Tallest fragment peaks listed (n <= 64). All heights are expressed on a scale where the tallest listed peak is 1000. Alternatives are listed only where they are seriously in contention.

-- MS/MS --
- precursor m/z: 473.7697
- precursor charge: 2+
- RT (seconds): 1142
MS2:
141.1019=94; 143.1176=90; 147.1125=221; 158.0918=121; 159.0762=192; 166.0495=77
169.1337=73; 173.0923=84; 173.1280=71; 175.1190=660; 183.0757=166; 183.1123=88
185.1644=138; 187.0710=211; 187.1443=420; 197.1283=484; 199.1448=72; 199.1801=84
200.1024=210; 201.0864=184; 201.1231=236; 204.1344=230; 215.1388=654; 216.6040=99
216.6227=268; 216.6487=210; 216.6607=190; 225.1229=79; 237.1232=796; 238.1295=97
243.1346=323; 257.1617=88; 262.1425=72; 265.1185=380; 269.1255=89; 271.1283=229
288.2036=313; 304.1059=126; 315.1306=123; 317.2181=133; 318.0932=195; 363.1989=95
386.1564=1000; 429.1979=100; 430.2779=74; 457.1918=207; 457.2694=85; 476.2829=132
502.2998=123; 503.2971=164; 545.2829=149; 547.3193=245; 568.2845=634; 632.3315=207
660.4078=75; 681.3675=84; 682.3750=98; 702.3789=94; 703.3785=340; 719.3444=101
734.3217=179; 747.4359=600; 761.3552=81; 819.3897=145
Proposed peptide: AQSLAITSR (confidence 99%)
Molecular formula: C39H71N13O14; Theoretical neutral mass: 945.5243 Da; Precursor mass error: +0.5 ppm; Explained intensity: 17%; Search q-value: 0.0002; Protein's organism: Bos taurus; Precursor neutral mass: 945.525 Da; Order not fixed by the main ion series: A1-Q2, T7-S8
Marked peaks: 175.1190 [y(1)], 363.1989 [y(3)], 476.2829 [y(4)], 547.3193 [y(5)], 660.4078 [y(6)], 747.4359 [y(7)], 200.1024 [b(2)], 158.0918 [y(1)-NH3], 183.0757 [b(2)-NH3], 269.1255 [b(3)-H2O]

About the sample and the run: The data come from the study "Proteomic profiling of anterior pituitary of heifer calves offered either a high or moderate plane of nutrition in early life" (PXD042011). The sample is from Bos taurus. Experimental condition: material: anterior pituitary; time: 21 weeks of age. Protein cleavage by trypsin. These are HCD spectra acquired on Q Exactive HF.